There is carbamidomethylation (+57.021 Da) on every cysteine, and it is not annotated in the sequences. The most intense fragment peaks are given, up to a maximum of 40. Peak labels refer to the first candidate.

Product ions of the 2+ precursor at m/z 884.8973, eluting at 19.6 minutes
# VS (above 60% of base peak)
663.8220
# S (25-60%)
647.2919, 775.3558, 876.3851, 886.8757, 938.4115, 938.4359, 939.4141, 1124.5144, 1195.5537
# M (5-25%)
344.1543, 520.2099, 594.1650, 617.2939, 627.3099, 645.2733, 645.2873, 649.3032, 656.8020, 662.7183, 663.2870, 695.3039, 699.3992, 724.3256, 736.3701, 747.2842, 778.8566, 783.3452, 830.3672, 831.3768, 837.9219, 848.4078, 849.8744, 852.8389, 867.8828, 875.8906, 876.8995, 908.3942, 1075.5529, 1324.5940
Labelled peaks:
mz,ion
344.1543,b(4)
645.2873,b(7)
647.2919,y(6)
775.3558,y(7)
831.3768,b(9)
875.8906,parent-H2O++
876.3851,parent-NH3++
938.4115,y(8)
939.4141,y(8) isotope
1124.5144,y(10)
1195.5537,y(11)
1324.5940,y(12)
Best hit: SAGQTEASVYQQAEDGK
Reliability: 0.90
Mods: none
Molecular formula: C72H113N21O31
Mass error: -6.3 ppm
Cleavages seen: 7 of 16
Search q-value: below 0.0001
Organism: Homo sapiens
Order taken from the database: S1-Q4, S8-V9, Q12-K17

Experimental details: The sample was sourced from Homo sapiens. Enzymatic digestion was performed using trypsin. Source instrument: autoflex.